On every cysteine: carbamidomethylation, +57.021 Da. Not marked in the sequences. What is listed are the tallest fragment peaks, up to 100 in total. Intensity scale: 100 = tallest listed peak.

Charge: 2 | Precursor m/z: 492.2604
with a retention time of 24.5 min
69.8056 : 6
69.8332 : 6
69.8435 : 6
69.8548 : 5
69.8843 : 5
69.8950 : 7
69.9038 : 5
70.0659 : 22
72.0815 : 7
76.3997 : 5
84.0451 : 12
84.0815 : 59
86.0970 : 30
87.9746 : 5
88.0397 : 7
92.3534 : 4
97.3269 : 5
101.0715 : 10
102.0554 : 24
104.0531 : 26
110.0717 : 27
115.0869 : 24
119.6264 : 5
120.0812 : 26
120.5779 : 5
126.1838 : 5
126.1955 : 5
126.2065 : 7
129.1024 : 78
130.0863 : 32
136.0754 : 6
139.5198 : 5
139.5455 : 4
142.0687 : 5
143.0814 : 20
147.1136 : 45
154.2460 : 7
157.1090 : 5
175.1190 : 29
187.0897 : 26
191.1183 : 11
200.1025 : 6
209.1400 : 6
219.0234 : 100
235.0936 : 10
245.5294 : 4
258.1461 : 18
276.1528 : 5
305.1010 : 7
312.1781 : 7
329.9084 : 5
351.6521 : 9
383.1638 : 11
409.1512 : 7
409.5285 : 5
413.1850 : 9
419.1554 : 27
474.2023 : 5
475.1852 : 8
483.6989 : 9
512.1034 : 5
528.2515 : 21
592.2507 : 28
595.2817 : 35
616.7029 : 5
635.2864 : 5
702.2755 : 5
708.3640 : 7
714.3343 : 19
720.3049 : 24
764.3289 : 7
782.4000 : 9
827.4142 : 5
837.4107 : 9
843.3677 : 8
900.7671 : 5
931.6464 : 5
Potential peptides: {"RPPEDLEK": 0.95}
PTMs: none; Monoisotopic mass: 982.5084 Da; Share of listed intensity explained: 35%; Protein: Protein hu-li tai shao (hts, Q02645); Measured neutral mass: 982.506 Da; Order not fixed by the main ion series: P2-D5
Marked peaks:
ion	m/z
imm(P)	70.07
imm(E-H2O)	84.05
imm(K-NH3)	84.08
imm(L/I)	86.10
imm(D)	88.04
imm(E)	102.06
y1-H2O	129.10
y1-NH3	130.09
y1	147.11
y2-H2O	258.15
y2	276.15
b5	595.28
b6	708.36
y7	827.41
b7	837.41

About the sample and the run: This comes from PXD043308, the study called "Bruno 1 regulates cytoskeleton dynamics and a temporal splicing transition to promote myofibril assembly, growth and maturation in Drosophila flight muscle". Material from Drosophila melanogaster was analysed. Recorded for this sample: material: flight muscle. Digest: trypsin. Spectra from Q Exactive HF, fragmentation method HCD.